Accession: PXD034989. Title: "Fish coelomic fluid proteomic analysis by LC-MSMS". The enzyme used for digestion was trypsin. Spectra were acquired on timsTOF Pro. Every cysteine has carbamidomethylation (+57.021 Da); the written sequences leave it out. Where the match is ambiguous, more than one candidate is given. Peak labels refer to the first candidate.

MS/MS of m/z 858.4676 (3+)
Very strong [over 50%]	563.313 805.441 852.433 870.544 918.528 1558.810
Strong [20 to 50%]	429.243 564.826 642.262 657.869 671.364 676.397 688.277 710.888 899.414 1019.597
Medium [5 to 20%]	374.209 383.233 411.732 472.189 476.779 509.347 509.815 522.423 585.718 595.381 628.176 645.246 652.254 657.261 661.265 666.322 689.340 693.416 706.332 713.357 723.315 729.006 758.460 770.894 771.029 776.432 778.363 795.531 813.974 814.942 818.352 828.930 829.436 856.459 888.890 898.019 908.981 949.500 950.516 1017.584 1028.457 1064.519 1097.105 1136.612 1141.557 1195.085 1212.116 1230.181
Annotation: y5+ = 563.31; y6+ +L = 676.40; y7+ +E = 805.44; y8+ +L = 918.53; y9+ +V = 1017.58; y15++ = 852.43; y16++ +I = 908.98; b8+ = 870.54; b12++ = 671.36; b17++ = 949.50; y10-NH3++ = 564.83; y20-H2O++ = 1097.11
Suggested sequence: SKFPLALIPEMNSQVLELPYVGK [high, 90%]
PTMs: none
Calculated mass: 2572.3975 Da
Mass error: -6.4 ppm
Matched intensity: 40%
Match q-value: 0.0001
Order not shown by the fragments: S1-L7, P9-N12, S13-Q14, P19-K23